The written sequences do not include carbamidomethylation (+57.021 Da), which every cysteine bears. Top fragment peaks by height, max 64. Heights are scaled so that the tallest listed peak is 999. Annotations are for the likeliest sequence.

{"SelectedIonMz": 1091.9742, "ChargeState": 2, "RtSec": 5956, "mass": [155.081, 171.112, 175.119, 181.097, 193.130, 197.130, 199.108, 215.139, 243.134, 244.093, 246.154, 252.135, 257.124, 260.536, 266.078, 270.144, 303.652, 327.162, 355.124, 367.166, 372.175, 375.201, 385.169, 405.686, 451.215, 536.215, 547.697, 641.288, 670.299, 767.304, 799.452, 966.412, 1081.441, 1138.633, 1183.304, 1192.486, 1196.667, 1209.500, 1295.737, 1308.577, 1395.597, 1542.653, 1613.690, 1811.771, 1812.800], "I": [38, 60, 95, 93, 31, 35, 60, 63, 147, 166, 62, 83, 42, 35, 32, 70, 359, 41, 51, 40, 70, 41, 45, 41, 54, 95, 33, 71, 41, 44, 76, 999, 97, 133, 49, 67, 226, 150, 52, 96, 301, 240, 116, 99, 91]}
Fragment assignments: none
Candidates, best first: no confident match
Precursor neutral mass: 2181.934 Da

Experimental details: Organisms in this study: Caenorhabditis elegans and Homo sapiens. Proteins were cut into peptides with trypsin. These are HCD spectra acquired on Q Exactive HF.